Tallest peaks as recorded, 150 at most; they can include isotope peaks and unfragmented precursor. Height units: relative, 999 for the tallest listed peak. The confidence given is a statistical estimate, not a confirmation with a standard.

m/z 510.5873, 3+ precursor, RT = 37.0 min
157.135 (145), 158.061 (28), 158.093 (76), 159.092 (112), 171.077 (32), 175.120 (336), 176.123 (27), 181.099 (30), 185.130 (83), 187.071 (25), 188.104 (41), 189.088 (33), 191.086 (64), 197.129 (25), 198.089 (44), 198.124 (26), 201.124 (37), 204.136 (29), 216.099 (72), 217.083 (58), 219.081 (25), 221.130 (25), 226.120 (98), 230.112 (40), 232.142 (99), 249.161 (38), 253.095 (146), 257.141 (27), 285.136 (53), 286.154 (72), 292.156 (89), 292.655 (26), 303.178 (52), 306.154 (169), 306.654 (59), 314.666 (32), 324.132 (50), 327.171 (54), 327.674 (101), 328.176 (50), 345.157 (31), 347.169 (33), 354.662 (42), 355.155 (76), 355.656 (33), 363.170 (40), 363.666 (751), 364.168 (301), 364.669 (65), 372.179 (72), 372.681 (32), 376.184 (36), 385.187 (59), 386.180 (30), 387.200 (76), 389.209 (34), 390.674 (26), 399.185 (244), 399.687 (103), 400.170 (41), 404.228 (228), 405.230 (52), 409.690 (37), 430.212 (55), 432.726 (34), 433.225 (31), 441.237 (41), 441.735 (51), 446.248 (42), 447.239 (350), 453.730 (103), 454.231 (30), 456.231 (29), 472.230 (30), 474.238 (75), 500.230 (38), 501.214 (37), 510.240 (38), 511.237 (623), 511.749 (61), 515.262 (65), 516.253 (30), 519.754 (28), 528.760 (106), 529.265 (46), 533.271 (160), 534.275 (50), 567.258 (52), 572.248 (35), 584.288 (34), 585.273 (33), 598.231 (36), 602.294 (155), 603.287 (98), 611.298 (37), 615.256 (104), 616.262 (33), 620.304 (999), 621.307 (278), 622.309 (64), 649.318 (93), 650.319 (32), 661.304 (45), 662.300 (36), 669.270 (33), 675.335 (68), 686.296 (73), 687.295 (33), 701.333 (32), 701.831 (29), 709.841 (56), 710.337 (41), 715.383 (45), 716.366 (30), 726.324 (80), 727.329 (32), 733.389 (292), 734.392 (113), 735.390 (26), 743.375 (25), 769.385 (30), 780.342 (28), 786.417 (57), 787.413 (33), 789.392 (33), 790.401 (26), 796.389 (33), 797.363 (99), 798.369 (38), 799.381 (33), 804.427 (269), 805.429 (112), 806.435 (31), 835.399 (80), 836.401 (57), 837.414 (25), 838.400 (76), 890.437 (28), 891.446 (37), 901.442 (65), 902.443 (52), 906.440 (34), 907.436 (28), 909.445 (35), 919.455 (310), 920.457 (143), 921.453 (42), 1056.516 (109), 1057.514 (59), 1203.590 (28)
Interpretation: KN[Ammonia-loss]TFHDAISETQR
Confidence in the match: 0.60
Alternative assignments: another sequence or form (prob. 0.40)
Fragment annotation:
| m/z | ion |
|---|---|
| 175.120 | y1 |
| 303.178 | y2 |
| 404.228 | y3 |
| 533.271 | y4 |
| 620.304 | y5 |
| 733.389 | y6 |
| 804.427 | y7 |
| 919.455 | y8 |
| 1056.516 | y9 |
| 528.760 | y9++ |
| 1203.590 | y10 |
| 602.294 | y10++ |
| 701.333 | y12++ |
| 226.120 | b2 |
| 327.171 | b3 |
| 474.238 | b4 |
| 611.298 | b5 |
| 306.154 | b5++ |
| 726.324 | b6 |
| 363.666 | b6++ |
| 797.363 | b7 |
| 399.185 | b7++ |
| 158.093 | y1-NH3 |
| 286.154 | y2-NH3 |
| 387.200 | y3-NH3 |
| 515.262 | y4-H2O |
| 715.383 | y6-H2O |
| 716.366 | y6-NH3 |
| 786.417 | y7-H2O |
| 901.442 | y8-H2O |
| 519.754 | y9-H2O++ |
| 456.231 | b4-H2O |
| 354.662 | b6-H2O++ |
| 355.155 | b6-NH3++ |
| 780.342 | b7-NH3 |
| 390.674 | b7-NH3++ |
| 198.124 | a2 |
| 157.135 | int AI-CO |
| 185.130 | int AI |
| 187.071 | int DA |
| 189.088 | int SE-CO |
| 201.124 | int IS |
| 217.083 | int SE |
| 253.095 | int HD |
| 257.141 | int FH-CO |
| 285.136 | int FH |
| 324.132 | int HDA |
| 501.214 | int TFHD |
| 176.123 | y1 iso1 |
| 306.654 | b5++ iso1 |
| 355.656 | b6-NH3++ iso1 |
| 364.168 | b6++ iso1 |
| 364.669 | b6++ iso2 |
| 399.687 | b7++ iso1 |
| 405.230 | y3 iso1 |
| 529.265 | y9++ iso1 |
| 534.275 | y4 iso1 |
| 621.307 | y5 iso1 |
| 622.309 | y5 iso2 |
| 701.831 | y12++ iso1 |
| 727.329 | b6 iso1 |
| 734.392 | y6 iso1 |
| 735.390 | y6 iso2 |
| 787.413 | y7-H2O iso1 |
| 798.369 | b7 iso1 |
| 805.429 | y7 iso1 |
| 806.435 | y7 iso2 |
| 902.443 | y8-H2O iso1 |
| 920.457 | y8 iso1 |
| 921.453 | y8 iso2 |
| 1057.514 | y9 iso1 |

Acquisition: Sample organism: Bombyx mori. Conditions of this sample: material: whole animal; time: egg, freshly laid (white); stage: egg. The digest was prepared with trypsin. Instrument and fragmentation method: Orbitrap Exploris 480, HCD.